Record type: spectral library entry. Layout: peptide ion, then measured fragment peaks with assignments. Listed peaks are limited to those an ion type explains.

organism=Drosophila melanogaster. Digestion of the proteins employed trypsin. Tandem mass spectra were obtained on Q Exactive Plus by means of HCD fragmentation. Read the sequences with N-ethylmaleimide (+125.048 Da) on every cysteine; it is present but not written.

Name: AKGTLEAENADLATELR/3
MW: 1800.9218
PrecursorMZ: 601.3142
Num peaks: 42
158.092 52 y1-NH3
173.092 44 int AT
175.119 184 y1
183.113 31 b2-NH3
185.129 33 int LA
186.087 90 int NA
187.071 40 int AD
197.129 42 int TL-H2O
200.139 79 b2
201.087 61 int EA
201.124 140 int DL-CO
215.139 95 int TL
226.082 66 int EN-H2O
229.119 72 int DL
231.098 34 int TE
243.134 68 int LE
244.093 30 int EN
271.177 35 y2-NH3
288.203 342 y2
315.129 53 int AEN
342.706 31 y6-H2O²⁺
417.246 129 y3
457.732 89 b9²⁺
471.293 49 b5
492.764 80 y9-H2O²⁺
518.294 679 y4
550.765 95 b11²⁺
571.320 88 y5-H2O
582.322 38 b6-H2O
589.331 999 y5
634.317 45 b13-NH3²⁺
671.374 126 b7
702.415 429 y6
799.429 39 y7-H2O
800.416 134 b8
817.441 568 y7
888.479 64 y8
914.456 147 b9
985.502 70 b10
1002.524 83 y9
1083.498 95 b11-NH3
1100.521 334 b11
Estimated confidence: 0.98

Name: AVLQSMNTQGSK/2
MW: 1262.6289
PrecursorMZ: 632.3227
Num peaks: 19
101.072 225 imm(Q)
129.102 720 y1-H2O
130.087 88 y1-NH3
143.118 532 a2
147.113 270 y1
171.113 561 b2
216.135 88 y2-H2O
284.197 161 b3
287.136 106 int TQG
291.167 105 y3
481.721 164 y9-H2O²⁺
538.755 118 y10-NH3²⁺
547.272 110 y10²⁺
634.315 97 y6
765.354 174 y7
852.388 999 y8
963.421 263 y9-NH3
980.443 389 y9
1093.529 420 y10
Estimated confidence: 0.99

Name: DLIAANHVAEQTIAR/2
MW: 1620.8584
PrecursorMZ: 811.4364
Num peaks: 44
171.113 138 int VA
175.119 328 y1
185.129 98 int IA
201.123 267 a2
229.119 646 b2
229.129 57 y2-NH3
246.156 135 y2
256.166 50 int IAA
300.156 63 int VAE
314.206 58 a3
342.202 528 b3
413.240 329 b4
456.282 92 a5
460.288 121 y4
484.277 119 b5
512.781 114 y9²⁺
561.288 52 y10-NH3²⁺
569.803 183 y10²⁺
588.346 213 y5
598.322 62 b6
605.319 175 y11²⁺
632.326 95 b12²⁺
640.839 849 y12²⁺
697.381 453 y13²⁺
707.387 155 a7
717.392 232 y6
735.379 310 b7
753.925 143 y14²⁺
788.426 999 y7
802.433 99 precursor-H2O²⁺
802.924 825 precursor-NH3²⁺
817.421 82 b8-NH3
834.450 255 b8
887.495 599 y8
905.485 108 b9
1024.554 543 y9
1034.537 63 b10
1138.599 558 y10
1162.597 65 b11
1192.616 49 y11-NH3
1209.637 359 y11
1263.643 90 b12
1280.671 535 y12
1393.753 65 y13
Estimated confidence: 0.99

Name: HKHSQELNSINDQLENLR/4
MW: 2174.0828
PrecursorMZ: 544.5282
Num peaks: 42
158.092 62 y1-NH3
173.129 158 int SI-CO
175.119 387 y1
183.113 89 int SI-H2O
184.072 86 int NS-H2O
200.139 234 int LN-CO
201.123 176 int SI
202.082 85 int NS
228.134 127 int LN
230.077 166 int ND
244.093 115 int DQ
266.161 65 b2
288.203 127 y2
297.156 61 int LNS-H2O
315.166 69 int LNS
322.691 53 y5²⁺
357.176 56 int ELN
358.136 80 int NDQ
377.714 98 y6-H2O²⁺
402.246 385 y3
430.721 96 b7²⁺
479.232 94 b8-NH3²⁺
487.744 259 b8²⁺
513.282 140 y4-H2O
522.255 644 b9-H2O²⁺
531.259 744 b9²⁺
531.290 999 y4
578.798 245 b10-H2O²⁺
587.802 409 b10²⁺
636.314 104 b11-NH3²⁺
644.373 968 y5
644.824 219 b11²⁺
693.331 154 b12-H2O²⁺
702.332 199 b12²⁺
755.405 231 y6-NH3
757.358 60 b13-H2O²⁺
757.852 131 b13-NH3²⁺
766.365 187 b13²⁺
772.431 187 y6
887.460 180 y7
984.475 60 y8-NH3
1001.506 302 y8
Estimated confidence: 0.99

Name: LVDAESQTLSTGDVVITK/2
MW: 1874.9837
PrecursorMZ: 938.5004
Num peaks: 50
129.102 139 y1-H2O
130.087 60 y1-NH3
147.113 157 y1
185.165 385 a2
187.072 146 int DA
201.087 84 int AE
213.160 253 b2
215.103 52 int VD
216.098 58 int SQ
230.114 49 int QT
230.150 62 y2-H2O
248.161 558 y2
286.140 51 int VDA
314.171 53 int DVV
316.114 330 int DAE
328.187 423 b3
361.244 468 y3
371.229 73 a4
399.224 201 b4
403.146 121 int DAES
415.184 79 int VDAE
460.314 267 y4
500.274 90 a5
510.258 42 b5-H2O
528.267 238 b5
559.381 177 y5
615.300 114 b6
674.406 46 y6
731.429 190 y7
743.359 83 b7
823.415 50 y16-H2O²⁺
826.396 78 b8-H2O
832.481 313 y8
844.405 121 b8
919.510 999 y9
929.501 208 precursor-H2O²⁺
957.491 54 b9
1032.594 579 y10
1133.643 770 y11
1243.690 50 y12-H2O
1244.675 154 y12-NH3
1261.699 226 y12
1330.724 81 y13-H2O
1331.718 85 y13-NH3
1348.733 692 y13
1459.765 89 y14-H2O
1477.776 245 y14
1497.750 47 b15-H2O
1548.815 83 y15
1663.832 181 y16
Estimated confidence: 0.99